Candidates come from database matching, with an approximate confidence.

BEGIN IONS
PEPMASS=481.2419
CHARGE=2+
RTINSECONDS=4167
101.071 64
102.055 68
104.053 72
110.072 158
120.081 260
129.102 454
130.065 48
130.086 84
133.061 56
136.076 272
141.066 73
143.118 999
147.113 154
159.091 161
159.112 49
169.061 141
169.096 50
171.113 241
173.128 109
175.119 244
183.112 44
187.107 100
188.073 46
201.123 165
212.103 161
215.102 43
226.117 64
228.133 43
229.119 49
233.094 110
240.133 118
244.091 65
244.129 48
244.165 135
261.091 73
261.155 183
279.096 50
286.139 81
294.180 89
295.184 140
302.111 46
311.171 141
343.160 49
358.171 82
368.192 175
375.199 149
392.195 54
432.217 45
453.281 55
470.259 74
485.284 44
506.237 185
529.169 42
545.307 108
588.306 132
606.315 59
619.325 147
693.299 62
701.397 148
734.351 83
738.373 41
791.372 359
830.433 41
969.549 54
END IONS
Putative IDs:
  GLGDIMNNK (prob. 99%)
Mods: none
Formula: C39H68N12O14S
Theoretical neutral mass: 960.4699 Da
Precursor mass error: -0.6 ppm
Matched intensity: 43%
Bonds covered: 7 of 8
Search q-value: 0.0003
Observed mass: 960.469 Da
Peak annotations: 143.12 [a2], 129.10 [y1-H2O], 791.37 [y7], 171.11 [b2], 506.24 [y4], 261.16 [y2], 147.11 [y1], 375.20 [y3], 619.33 [y5], 130.09 [y1-NH3], 734.35 [y6], 358.17 [y3-NH3], 286.14 [internal LGD], 104.05 [M immonium], 343.16 [b4], 244.13 [y2-NH3], 228.13 [b3]

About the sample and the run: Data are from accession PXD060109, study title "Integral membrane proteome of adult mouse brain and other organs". This one is from Mus musculus. The sample: genotype: wild type; material: heart; extract: integral membrane fraction (carbonate-extracted); time: adult. Digestion: trypsin.